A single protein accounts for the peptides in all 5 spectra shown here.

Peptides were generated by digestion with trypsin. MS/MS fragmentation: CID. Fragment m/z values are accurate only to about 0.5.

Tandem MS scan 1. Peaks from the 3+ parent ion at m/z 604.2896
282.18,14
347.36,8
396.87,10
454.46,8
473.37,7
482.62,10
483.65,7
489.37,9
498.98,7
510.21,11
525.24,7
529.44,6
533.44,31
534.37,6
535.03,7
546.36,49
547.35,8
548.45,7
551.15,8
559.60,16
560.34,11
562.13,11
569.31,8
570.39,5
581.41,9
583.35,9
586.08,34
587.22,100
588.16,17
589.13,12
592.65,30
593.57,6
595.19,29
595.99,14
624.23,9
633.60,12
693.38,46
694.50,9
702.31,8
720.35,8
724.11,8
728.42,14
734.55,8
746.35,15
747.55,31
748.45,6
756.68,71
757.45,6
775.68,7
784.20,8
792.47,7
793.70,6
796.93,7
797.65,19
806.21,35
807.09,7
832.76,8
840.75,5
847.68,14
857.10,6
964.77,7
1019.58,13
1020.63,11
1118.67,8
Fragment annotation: 489.37 y4+; 546.36 y5+; 693.38 y6+; 347.36 y6++; 792.47 y7+; 396.87 y7++; 454.46 y8++; 482.62 y9++; 533.44 y10++; 756.68 y14++; 806.21 y15++; 746.35 b7+; 1019.58 b10+; 510.21 b10++; 1118.67 b11+; 633.60 b12++; 747.55 y14-H2O++; 282.18 b3-H2O+; 581.41 b6-H2O+; 728.42 b7-H2O+; 847.68 y16-H2O++ or b8+; 547.35 y5+ isotope; 694.50 y6+ isotope
Possible identities:
- VTVPDSFTGDVM(ox)GDLNK: 99%

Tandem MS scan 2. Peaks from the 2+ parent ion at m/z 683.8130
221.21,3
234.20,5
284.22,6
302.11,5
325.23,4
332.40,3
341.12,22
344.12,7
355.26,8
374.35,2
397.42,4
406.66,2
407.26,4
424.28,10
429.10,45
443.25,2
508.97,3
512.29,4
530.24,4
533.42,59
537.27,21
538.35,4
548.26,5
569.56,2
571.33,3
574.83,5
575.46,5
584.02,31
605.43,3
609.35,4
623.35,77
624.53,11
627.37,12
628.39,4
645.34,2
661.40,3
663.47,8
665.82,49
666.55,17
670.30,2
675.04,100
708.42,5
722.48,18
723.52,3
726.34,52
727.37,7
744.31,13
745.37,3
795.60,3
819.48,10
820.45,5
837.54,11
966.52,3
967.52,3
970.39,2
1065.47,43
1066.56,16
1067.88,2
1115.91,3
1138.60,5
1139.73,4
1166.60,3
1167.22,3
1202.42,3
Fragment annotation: 234.20 y2+; 623.35 y5+; 722.48 y6+; 837.54 y7+; 1065.47 y9+; 533.42 y9++; 1166.60 y10+; 584.02 y10++; 302.11 b3+; 530.24 b5+; 645.34 b6+; 744.31 b7+; 970.39 b9+; 819.48 y7-H2O+; 284.22 b3-H2O+; 512.29 b5-H2O+; 627.37 b6-H2O+; 726.34 b7-H2O+; 1202.42 b11-H2O+; 675.04 p-H2O++; 624.53 y5+ isotope; 628.39 b6-H2O+ isotope; 723.52 y6+ isotope; 727.37 b7-H2O+ isotope; 745.37 b7+ isotope; 1066.56 y9+ isotope
Possible identities:
- EATPMDVPEYSK: 99%

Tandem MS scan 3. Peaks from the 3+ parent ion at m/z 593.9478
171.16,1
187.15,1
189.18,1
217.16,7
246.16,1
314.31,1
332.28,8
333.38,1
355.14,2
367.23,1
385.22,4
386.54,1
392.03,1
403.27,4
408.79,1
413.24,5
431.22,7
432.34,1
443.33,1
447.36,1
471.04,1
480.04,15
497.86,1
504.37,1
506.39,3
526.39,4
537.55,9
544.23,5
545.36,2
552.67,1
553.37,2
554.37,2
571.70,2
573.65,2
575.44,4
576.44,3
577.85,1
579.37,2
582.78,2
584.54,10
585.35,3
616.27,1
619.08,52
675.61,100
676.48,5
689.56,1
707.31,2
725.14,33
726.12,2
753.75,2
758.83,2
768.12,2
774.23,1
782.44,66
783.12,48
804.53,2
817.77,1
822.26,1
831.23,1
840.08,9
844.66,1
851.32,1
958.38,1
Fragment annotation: 480.04 y8++; 537.55 y9++; 675.61 y11++; 725.14 y12++; 782.44 y13++; 840.08 y14++; 217.16 b2+; 332.28 b3+; 544.23 b5+; 707.31 b6+; 768.12 b13++; 526.39 b5-H2O+; 619.08 y10++ or y5+; 545.36 b5+ isotope
Possible identities:
- TDDVLYDPNKDEEVK: 99%

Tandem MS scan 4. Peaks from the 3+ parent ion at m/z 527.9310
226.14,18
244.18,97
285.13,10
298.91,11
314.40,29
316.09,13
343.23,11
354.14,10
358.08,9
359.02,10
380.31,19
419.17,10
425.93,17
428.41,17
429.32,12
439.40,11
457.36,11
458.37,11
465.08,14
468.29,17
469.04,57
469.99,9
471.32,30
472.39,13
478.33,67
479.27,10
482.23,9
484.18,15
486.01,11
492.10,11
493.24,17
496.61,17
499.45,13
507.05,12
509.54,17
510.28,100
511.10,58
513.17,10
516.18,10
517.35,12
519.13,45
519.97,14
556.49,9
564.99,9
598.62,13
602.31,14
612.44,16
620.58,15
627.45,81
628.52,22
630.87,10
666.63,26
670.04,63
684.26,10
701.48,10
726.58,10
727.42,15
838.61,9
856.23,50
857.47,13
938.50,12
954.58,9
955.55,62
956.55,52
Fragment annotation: 244.18 y2+; 343.23 y3+; 471.32 y5+; 627.45 y7+; 314.40 y7++; 726.58 y8+; 428.41 y9++; 666.63 y13++; 380.31 b3+; 727.42 b6+; 856.23 b7+; 955.55 b8+; 478.33 b8++; 556.49 b10++; 620.58 b12++; 670.04 b13++; 510.28 y6-H2O+; 472.39 y5+ isotope; 628.52 y7+ isotope
Possible identities:
- SYEFAEEVVGGAVPK: 99%

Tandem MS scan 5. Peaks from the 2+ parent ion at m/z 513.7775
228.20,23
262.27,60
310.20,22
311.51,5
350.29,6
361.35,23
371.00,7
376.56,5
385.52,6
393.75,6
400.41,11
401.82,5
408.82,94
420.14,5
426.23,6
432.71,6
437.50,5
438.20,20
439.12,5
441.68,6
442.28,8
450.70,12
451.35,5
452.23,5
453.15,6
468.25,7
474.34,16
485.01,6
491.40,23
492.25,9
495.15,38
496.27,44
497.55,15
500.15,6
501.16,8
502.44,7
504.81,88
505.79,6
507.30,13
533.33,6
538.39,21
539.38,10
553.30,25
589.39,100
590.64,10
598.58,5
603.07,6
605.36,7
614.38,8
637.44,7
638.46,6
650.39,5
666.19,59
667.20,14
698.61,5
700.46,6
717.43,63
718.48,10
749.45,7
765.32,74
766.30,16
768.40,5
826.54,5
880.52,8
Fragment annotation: 262.27 y2+; 361.35 y3+; 474.34 y4+; 589.39 y5+; 717.43 y6+; 408.82 y7++; 310.20 b3+; 438.20 b4+; 553.30 b5+; 666.19 b6+; 765.32 b7+; 880.52 b8+; 700.46 y6-NH3+; 504.81 p-H2O++; 439.12 b4+ isotope; 667.20 b6+ isotope; 718.48 y6+ isotope; 766.30 b7+ isotope
Possible identities:
- (pyro)-QVVQDLVDK: 99%

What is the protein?
Elongation factor G (SAMN02745229_02341, A0A1M5ZJ88, Butyrivibrio fibrisolvens).

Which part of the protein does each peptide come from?
QVVQDLVDK (145-153), EATPMDVPEYSK (189-200), TDDVLYDPNKDEEVK (331-345), SYEFAEEVVGGAVPK (515-529), VTVPDSFTGDVMGDLNK (603-619).

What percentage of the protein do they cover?
They account for 68 of the protein's 697 residues (10%).